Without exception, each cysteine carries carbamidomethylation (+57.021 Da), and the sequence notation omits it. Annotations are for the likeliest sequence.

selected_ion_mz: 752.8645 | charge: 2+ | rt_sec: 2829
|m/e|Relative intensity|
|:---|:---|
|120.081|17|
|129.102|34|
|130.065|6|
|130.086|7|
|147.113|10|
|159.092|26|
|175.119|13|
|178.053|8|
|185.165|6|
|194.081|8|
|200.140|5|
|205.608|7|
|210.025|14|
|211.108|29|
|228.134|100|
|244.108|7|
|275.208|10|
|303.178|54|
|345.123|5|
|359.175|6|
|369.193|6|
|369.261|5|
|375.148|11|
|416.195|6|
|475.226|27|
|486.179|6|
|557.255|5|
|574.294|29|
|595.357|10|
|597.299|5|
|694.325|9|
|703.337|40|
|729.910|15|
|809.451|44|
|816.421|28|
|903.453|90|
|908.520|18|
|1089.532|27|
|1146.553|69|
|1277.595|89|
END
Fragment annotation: 175.119 -> y1, 303.178 -> y3, 475.226 -> y5, 574.294 -> y6, 703.337 -> y7, 816.421 -> y8, 903.453 -> y9, 1089.532 -> y10, 1146.553 -> y11, 1277.595 -> y12, 228.134 -> b2, 359.175 -> b3, 416.195 -> b4, 694.325 -> y13-H2O++, 211.108 -> b2-NH3, 200.140 -> a2, 244.108 -> int(GW), 375.148 -> int(MGW), 159.092 -> imm(W)
Sequence: VQMGWSIEVGDGAR (99%)
Explained intensity: 73%; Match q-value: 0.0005; Protein match: Zona pellucida sperm-binding protein 2 (ZP2, Q05996); Protein positions: 180-193; Protein's organism: Homo sapiens; Observed mass: 1503.714 Da; Stretches of unproven order: V1-Q2, G10-D11, G12-A13

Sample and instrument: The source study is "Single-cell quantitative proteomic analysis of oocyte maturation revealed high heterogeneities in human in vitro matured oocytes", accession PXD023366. Sample from Homo sapiens. Sample conditions: material: oocyte (single cell); time: germinal vesicle stage; treatment: none (immature). Protease used: trypsin. Instrument: Q Exactive HF (fragmentation by HCD).